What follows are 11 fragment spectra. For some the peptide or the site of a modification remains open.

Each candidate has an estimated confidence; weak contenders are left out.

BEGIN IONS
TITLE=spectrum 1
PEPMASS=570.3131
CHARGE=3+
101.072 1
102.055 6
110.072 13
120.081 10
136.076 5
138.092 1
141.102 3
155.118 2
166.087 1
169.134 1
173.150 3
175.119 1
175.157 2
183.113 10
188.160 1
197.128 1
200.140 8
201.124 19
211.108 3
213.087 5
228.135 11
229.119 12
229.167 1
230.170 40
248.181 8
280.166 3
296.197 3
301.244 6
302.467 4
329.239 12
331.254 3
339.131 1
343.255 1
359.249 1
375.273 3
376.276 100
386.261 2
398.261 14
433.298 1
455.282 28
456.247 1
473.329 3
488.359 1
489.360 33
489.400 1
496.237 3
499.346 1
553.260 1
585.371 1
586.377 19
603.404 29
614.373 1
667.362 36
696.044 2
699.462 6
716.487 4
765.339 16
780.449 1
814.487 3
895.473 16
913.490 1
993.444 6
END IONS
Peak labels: 376.276 y1, 489.360 y2, 603.404 y3, 716.487 y4, 329.239 b1, 496.237 b2, 553.260 b3, 765.339 b5, 993.444 b7, 359.249 y1-NH3, 586.377 y3-NH3, 699.462 y4-NH3, 814.487 y5-NH3, 398.261 b2-H3PO4, 455.282 b3-H3PO4, 667.362 b5-H3PO4, 780.449 b6-H3PO4, 895.473 b7-H3PO4, 301.244 a1, 200.140 internal-LN-CO, 201.124 internal-DL-CO, 213.087 internal-PD, 228.135 internal-LN, 229.119 internal-DL, 456.247 internal-LDLN, 230.170 intact tag
First choice: (tmt)-VS(ph)GPDLDLNLK(tmt) (confident, 99%)

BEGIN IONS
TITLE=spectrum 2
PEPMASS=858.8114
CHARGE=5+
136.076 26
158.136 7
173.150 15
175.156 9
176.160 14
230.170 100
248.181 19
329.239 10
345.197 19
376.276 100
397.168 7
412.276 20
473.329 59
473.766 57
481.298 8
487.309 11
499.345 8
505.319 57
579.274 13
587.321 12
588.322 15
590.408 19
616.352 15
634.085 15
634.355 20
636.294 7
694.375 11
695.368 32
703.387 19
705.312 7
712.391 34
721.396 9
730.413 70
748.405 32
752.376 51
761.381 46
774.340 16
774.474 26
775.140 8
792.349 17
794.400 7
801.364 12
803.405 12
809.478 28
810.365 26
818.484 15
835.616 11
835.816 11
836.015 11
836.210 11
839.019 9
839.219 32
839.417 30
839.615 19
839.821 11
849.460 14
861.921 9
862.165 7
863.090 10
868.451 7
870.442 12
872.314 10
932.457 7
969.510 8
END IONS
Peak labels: no ion series assigned
First choice: no confident match

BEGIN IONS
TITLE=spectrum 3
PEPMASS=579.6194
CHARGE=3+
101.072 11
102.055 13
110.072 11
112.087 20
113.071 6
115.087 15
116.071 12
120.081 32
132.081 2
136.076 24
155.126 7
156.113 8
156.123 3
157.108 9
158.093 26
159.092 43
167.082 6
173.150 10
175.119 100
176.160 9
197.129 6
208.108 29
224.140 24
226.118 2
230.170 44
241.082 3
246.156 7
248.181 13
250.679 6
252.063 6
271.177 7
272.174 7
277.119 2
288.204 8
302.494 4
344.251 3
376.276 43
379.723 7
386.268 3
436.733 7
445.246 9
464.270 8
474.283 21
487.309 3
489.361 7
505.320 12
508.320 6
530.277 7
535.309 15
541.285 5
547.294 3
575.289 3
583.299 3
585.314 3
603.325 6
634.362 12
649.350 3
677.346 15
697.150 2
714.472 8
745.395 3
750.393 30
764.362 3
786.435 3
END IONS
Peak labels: 175.119 y1, 288.204 y2, 474.283 y3, 603.325 y4, 750.393 y5, 386.268 b1, 157.108 y1-H2O, 158.093 y1-NH3, 271.177 y2-NH3, 585.314 y4-H2O, 445.246 b5-H3PO4++, 583.299 b7-H3PO4++, 277.119 internal-FE, 102.055 imm. E, 112.087 imm. R-NH3, 120.081 imm. F, 136.076 imm. Y, 159.092 imm. W, 230.170 intact tag
First choice: (tmt)-RRYS(ph)DFEWLR (confident, 99%)

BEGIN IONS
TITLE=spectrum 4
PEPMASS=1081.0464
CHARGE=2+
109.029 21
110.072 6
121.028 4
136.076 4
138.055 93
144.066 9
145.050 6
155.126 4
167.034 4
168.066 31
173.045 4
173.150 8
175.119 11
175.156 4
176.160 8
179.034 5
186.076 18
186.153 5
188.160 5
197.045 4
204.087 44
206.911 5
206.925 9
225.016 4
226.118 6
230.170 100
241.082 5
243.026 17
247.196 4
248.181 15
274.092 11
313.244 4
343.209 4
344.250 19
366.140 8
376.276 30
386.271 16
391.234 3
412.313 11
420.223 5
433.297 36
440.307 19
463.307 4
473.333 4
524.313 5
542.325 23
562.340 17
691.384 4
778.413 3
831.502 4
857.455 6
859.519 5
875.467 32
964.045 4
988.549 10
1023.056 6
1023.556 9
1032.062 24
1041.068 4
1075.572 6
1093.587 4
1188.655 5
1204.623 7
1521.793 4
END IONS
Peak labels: 376.276 y1, 433.297 y2, 562.340 y3, 691.384 y4, 778.413 y5, 875.467 y6, 988.549 y7, 1204.623 y9, 1521.793 y12, 386.271 b1, 857.455 y6-H2O, 542.325 b3-H3PO4, 1075.572 b8-H3PO4, 1188.655 b9-H3PO4, 1032.062 prec-H3PO4++, 230.170 intact tag
First choice: (tmt)-RSS(ph)GFISELPSEEGK(tmt) (likely, 70%); else (tmt)-RS(ph)SGFISELPSEEGK(tmt) (unlikely, 25%)
Positional isomers that this scan does not fully resolve.

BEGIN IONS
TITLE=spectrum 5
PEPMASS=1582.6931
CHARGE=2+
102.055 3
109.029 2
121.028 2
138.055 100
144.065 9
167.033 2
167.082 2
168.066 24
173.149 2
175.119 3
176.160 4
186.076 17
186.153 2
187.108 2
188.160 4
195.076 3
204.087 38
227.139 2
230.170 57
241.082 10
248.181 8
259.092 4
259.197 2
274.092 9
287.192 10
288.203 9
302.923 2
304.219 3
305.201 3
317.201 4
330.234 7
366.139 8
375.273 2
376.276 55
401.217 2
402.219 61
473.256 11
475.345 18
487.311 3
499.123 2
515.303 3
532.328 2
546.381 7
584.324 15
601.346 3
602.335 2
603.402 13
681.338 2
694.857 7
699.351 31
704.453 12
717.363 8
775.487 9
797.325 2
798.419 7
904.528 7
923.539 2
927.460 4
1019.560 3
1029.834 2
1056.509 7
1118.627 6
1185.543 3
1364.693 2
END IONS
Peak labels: 376.276 y1, 475.345 y2, 546.381 y3, 603.402 y4, 704.453 y5, 775.487 y6, 904.528 y7, 1019.560 y8, 1118.627 y9, 1364.693 y11, 287.192 b1, 402.219 b2, 515.303 b3, 797.325 b5, 584.324 b4-H3PO4, 699.351 b5-H3PO4, 798.419 b6-H3PO4, 927.460 b7-H3PO4, 1056.509 b8-H3PO4, 1185.543 b9-H3PO4, 259.197 a1, 487.311 a3, 241.082 internal-EE-H2O, 259.092 internal-EE, 102.055 imm. E, 230.170 intact tag
First choice: (tmt)-GDLS(ph)DVEEEEEEEMDVDEATGAVK(tmt) picked at isotope +1 (confident, 99%)

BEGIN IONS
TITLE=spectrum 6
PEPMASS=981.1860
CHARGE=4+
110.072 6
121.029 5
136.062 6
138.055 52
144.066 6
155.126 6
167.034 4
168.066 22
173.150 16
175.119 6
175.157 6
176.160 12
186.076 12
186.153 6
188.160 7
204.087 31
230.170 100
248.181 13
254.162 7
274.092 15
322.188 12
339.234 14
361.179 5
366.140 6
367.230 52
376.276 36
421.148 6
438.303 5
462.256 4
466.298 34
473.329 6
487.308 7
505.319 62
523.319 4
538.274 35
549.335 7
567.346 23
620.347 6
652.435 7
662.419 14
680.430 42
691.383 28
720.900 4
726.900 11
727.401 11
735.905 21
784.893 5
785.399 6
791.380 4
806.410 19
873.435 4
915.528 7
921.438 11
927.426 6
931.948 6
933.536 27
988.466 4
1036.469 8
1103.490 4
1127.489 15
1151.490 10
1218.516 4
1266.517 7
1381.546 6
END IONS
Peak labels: no ion series assigned
First choice: no reliable match

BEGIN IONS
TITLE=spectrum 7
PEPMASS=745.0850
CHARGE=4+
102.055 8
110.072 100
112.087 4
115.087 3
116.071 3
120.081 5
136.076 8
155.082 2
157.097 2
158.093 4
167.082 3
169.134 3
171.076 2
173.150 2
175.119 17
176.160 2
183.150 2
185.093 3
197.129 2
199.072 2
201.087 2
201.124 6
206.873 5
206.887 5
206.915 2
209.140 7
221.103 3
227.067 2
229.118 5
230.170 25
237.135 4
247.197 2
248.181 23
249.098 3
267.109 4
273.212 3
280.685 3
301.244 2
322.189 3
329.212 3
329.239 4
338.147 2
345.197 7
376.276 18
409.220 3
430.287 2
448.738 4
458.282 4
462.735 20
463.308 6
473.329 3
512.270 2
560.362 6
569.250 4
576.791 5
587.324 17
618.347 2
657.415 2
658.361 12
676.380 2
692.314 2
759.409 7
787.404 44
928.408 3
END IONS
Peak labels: no ion series assigned
First choice: unidentified

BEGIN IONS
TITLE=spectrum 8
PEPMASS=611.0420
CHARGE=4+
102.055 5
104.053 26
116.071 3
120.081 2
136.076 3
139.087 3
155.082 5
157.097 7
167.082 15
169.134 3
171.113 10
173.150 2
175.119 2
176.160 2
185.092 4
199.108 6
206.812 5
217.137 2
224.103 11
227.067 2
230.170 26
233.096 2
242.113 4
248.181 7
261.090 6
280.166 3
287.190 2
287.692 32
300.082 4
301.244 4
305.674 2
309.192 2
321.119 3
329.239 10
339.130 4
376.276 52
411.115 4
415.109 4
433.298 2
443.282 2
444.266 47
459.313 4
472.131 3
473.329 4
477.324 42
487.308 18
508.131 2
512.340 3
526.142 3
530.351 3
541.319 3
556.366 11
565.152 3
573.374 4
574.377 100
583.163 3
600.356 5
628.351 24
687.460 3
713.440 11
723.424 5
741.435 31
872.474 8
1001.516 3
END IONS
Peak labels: 376.276 y1, 477.324 y2, 574.377 y3, 287.692 y3++, 687.460 y4, 329.239 b1, 444.266 b2, 541.319 b3, 628.351 b4, 741.435 b5, 872.474 b6, 1001.516 b7, 459.313 y2-H2O, 556.366 y3-H2O, 723.424 b5-H2O, 301.244 a1, 600.356 a4, 713.440 a5, 155.082 internal-GP, 157.097 internal-PS-CO, 167.082 internal-PS-H2O, 171.113 internal-PT-CO, 185.092 internal-PS, 199.108 internal-PT, 224.103 internal-GPS-H2O, 233.096 internal-ME-CO, 242.113 internal-GPS, 261.090 internal-ME, 102.055 imm. E, 104.053 imm. M, 230.170 intact tag
First choice: (tmt)-VDPSLMEDS(ph)DDGPSLPTK(tmt) (possible, 50%); else (tmt)-VDPSLMEDSDDGPS(ph)LPTK(tmt) (possible, 45%)
Positional isomers that this scan does not fully resolve.

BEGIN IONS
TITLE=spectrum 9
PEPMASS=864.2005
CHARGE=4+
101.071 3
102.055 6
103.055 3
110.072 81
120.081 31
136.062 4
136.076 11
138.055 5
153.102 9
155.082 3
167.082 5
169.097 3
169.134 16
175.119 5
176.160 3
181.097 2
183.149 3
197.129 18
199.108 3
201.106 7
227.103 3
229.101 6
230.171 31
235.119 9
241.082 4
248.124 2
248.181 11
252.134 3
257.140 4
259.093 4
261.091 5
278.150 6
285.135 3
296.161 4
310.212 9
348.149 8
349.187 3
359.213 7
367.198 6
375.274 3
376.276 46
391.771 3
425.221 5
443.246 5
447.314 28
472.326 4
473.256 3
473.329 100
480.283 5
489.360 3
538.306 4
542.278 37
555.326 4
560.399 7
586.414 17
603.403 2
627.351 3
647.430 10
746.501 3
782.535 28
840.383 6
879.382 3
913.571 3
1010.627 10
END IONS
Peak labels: no ion series assigned
First choice: no peptide assigned

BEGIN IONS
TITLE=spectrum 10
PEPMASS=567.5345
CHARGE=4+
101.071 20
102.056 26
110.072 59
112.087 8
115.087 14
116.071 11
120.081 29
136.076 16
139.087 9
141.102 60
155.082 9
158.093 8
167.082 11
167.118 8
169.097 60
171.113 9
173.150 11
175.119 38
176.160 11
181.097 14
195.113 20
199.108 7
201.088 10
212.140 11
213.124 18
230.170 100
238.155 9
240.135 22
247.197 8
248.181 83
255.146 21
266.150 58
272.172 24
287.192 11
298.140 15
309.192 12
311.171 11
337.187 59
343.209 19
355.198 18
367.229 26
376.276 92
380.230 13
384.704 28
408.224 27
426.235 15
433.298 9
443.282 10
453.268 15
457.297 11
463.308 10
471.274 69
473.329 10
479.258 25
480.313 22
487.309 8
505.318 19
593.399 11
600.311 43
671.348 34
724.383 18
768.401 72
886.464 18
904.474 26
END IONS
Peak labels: no ion series assigned
First choice: no peptide assigned

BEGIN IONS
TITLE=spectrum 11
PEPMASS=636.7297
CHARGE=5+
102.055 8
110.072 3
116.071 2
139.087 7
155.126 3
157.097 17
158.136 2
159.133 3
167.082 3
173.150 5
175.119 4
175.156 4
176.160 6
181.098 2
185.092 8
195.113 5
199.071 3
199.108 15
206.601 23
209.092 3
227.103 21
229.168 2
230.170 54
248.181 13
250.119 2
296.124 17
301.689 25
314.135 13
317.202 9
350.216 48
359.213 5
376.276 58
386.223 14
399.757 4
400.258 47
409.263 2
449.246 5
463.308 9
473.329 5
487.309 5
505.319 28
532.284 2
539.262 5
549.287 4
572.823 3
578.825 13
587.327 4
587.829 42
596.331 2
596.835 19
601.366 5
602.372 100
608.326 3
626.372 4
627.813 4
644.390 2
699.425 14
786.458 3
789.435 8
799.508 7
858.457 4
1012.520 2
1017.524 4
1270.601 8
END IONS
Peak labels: no ion series assigned
First choice: not identified

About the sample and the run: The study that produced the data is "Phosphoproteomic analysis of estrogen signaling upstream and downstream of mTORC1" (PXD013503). Sample species: Homo sapiens. Cells digested with trypsin, TMT-labelled, phosphopeptide-enriched and fractionated; LC-MS/MS on a Q Exactive. Source instrument: Q Exactive.